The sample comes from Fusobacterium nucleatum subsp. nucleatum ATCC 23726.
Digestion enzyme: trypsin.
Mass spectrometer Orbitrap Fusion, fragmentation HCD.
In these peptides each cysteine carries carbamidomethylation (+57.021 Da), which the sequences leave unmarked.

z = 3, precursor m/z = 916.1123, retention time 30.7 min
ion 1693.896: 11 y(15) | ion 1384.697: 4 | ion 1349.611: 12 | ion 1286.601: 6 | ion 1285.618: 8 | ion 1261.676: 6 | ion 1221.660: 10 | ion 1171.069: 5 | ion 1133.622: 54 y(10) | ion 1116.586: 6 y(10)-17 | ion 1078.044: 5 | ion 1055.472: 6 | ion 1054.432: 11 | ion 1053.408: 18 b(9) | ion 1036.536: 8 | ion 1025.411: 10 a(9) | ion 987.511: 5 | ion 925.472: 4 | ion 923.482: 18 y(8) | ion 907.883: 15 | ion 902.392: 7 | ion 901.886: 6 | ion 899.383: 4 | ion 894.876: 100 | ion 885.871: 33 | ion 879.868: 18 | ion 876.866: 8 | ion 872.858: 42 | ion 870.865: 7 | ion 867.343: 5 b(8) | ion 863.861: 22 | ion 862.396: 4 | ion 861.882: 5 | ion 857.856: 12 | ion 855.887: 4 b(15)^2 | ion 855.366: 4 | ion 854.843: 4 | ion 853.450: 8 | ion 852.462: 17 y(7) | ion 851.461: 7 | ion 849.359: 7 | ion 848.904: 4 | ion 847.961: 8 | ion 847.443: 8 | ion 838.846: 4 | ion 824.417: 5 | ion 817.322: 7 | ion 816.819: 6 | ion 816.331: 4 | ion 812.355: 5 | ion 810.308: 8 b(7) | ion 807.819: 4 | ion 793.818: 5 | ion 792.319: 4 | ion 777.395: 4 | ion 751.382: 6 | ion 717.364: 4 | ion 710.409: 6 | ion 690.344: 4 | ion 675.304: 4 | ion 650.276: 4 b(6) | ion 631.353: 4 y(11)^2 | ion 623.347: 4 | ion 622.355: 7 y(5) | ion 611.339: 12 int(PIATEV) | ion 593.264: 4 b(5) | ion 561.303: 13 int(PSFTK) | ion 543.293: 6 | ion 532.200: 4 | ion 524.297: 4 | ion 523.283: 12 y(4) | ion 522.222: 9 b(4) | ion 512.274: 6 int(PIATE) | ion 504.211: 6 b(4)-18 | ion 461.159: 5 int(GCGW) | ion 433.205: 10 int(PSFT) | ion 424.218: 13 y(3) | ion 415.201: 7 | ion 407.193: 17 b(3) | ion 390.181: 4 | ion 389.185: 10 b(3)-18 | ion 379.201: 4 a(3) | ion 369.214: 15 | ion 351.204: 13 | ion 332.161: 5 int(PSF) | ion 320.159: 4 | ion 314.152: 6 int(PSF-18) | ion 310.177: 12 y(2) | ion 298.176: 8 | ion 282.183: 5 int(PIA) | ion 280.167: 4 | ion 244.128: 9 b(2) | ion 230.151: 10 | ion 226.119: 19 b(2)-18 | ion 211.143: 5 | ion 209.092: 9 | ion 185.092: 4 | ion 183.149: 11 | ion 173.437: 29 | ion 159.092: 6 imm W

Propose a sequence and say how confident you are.
DKYDAGCGWPSFTKPIATEVVNYK (prob. 99%)

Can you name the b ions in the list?
b2, b3, b4, b5, b6, b7, b8, b9 and b15.